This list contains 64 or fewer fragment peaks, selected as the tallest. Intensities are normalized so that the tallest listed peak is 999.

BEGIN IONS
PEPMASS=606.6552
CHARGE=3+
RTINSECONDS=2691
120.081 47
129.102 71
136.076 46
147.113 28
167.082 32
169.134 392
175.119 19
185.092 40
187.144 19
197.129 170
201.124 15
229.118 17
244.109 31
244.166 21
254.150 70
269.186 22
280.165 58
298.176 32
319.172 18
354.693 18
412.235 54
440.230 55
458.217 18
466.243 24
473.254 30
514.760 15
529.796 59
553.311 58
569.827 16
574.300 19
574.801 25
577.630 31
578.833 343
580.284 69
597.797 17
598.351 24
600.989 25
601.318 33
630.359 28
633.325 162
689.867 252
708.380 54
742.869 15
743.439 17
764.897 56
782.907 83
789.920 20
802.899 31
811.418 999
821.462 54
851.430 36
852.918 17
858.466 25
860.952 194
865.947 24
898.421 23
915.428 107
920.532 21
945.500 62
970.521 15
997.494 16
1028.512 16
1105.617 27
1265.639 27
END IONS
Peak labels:
* 175.119 = y1 +R
* 319.172 = y3 +SG
* 466.243 = y4 +F
* 580.284 = y5 +N
* 708.380 = y6 +K
* 354.693 = y6++
* 821.462 = y7 +L
* 920.532 = y8 +V
* 1105.617 = y10 +GQ
* 1265.639 = y11 +C(+57.02)
* 633.325 = y11++
* 689.867 = y12++ +I
* 782.907 = y13++ +W
* 811.418 = y14++ +G
* 860.952 = y15++ +V
* 574.300 = y15+++
* 197.129 = b2 +PV
* 254.150 = b3 +G
* 440.230 = b4 +W
* 553.311 = b5 +I
* 898.421 = b8 +C(+57.02)GQ
* 997.494 = b9 +V
* 802.899 = y14-NH3++
* 169.134 = a2
* 412.235 = a4
* 244.109 = int GW
* 120.081 = F immonium
Top hit: PVGWIC(+57.02)GQVLKNFSGR
Assignment confidence: secure
Modified residues: carbamidomethylation on C6
Formula: C82H128N24O21S
Measured neutral mass: 1816.944 Da
Order not fixed by the main ion series: G7-Q8, S14-G15

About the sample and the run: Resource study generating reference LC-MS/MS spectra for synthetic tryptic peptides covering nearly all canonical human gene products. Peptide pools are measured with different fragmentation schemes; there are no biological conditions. Experimental condition: run type: standard. Dissociation method: HCD. Material: synthetic peptides.